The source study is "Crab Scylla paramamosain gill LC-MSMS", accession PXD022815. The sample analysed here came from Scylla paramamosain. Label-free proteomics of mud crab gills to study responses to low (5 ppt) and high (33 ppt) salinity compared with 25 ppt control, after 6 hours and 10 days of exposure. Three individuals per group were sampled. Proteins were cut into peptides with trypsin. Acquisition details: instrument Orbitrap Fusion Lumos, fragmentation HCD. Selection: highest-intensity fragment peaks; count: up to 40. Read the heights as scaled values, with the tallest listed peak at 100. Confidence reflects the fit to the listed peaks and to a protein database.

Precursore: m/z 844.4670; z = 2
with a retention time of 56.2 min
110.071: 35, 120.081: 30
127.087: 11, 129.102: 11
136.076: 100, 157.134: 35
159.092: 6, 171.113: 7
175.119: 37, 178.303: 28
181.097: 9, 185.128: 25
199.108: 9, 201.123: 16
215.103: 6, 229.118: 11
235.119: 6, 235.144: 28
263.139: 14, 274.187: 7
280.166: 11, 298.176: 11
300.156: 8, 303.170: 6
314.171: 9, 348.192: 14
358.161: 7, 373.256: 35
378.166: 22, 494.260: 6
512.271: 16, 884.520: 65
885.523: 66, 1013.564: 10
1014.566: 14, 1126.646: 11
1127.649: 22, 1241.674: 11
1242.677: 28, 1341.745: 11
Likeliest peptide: AIYVDLEPTVVDVVR (high)
Calculated monoisotopic mass: 1686.9192 Da
Intensity explained: 73%
Bonds covered: 9 of 14
From protein: Tubulin alpha chain (O3P69_007253, A0AAW0V2A5)
Location: 48-62
Taxon: Scylla paramamosain
Measured neutral mass: 1686.919 Da
Peak labels: imm Y at 136.076; a2 at 157.134; internal PT-28 at 171.113; y1 at 175.119; internal PT-18 at 181.097; b2 at 185.128; internal PT at 199.108; internal TV at 201.123; internal VD at 215.103; internal DL at 229.118; internal YV-28 at 235.144; internal YV at 263.139; y2 at 274.187; internal PTV-18 at 280.166; internal PTV at 298.176; internal VVD at 314.171; b3 at 348.192; internal DLE at 358.161; y3 at 373.256; internal YVD at 378.166; internal PTVVD at 512.271; y8 at 884.520; y8 iso1 at 885.523; y9 at 1013.564; y10 at 1126.646; y11 at 1241.674